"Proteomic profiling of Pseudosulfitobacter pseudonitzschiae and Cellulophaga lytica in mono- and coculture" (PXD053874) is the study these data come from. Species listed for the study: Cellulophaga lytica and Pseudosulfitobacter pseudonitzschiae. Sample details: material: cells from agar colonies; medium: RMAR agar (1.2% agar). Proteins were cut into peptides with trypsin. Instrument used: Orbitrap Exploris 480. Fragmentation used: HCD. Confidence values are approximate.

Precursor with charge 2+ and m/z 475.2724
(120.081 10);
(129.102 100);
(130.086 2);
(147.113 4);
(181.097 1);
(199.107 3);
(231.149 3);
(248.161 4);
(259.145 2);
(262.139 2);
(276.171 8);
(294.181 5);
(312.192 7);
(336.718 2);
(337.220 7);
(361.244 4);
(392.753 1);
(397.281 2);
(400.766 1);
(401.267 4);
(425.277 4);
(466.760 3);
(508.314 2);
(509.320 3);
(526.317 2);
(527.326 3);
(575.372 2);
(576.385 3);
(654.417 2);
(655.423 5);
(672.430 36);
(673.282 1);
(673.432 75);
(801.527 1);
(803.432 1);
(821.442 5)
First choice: KGEIFLDK
Certainty: probable
Modifications: none
Chemical formula: C44H72N10O13
Monoisotopic mass: 948.5280 Da
Backbone bonds with an ion: 3 of 7
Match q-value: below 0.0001
Source protein: Uncharacterized protein (Celly_3105, F0RDW7)
Position in protein: 26-33
Taxon: Cellulophaga lytica
Observed mass: 948.530 Da
What each peak is: 147.113 (y(1)), 262.139 (y(2)), 821.442 (y(7)), 803.432 (b(7)), 129.102 (y(1)-H2O), 130.086 (y(1)-NH3), 466.760 (parent-NH3++), 120.081 (imm F)